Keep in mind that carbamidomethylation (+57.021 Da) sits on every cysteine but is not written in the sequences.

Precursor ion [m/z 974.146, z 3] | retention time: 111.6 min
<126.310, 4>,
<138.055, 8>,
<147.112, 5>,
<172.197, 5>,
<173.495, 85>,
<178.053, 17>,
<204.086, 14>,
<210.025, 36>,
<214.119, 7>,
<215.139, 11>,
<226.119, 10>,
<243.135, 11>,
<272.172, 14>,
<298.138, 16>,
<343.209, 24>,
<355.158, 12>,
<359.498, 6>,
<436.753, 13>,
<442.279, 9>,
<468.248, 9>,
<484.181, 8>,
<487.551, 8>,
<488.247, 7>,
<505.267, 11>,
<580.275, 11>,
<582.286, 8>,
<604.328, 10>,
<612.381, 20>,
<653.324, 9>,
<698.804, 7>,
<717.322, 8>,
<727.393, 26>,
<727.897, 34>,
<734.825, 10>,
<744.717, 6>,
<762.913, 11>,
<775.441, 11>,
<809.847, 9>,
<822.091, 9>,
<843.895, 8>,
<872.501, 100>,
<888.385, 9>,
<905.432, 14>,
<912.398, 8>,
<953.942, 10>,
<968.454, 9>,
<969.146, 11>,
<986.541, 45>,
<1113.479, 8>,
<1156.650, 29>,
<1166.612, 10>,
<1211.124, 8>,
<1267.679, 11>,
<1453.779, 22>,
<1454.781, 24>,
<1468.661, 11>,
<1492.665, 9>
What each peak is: 872.501: y8, 986.541: y9, 727.897: y14^2 iso1, 1156.650: y11, 727.393: y14^2, 1454.781: y14 iso1, 343.209: y3, 1453.779: y14, 612.381: y6, 298.138: internal PEA, 272.172: y2, 436.753: y8^2, 355.158: internal GPEA, 580.275: internal PQGPEA, 775.441: y7, 762.913: y15^2, 1267.679: y12-H2O, 1166.612: y23^2, 226.119: internal PQ, 968.454: parent-NH3^3, 442.279: y4, 888.385: b11, 468.248: internal PAEGL, 809.847: b19-NH3^2, 1113.479: b13, 582.286: internal PAEGLN, 484.181: b7-H2O, 488.247: internal LNPY, 698.804: b16^2
Proposed peptide: AGGSN[+0.9840]GGSGNKPQGPEAPAEGLNPYGLVAPR
ID confidence: 75%
Other contenders: -
Measured neutral mass: 2919.416 Da

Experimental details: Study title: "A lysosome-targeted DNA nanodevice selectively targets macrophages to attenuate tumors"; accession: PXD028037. Material from Mus musculus was analysed. The digest was prepared with trypsin. Spectra were acquired by HCD fragmentation; the instrument was Orbitrap Fusion Lumos.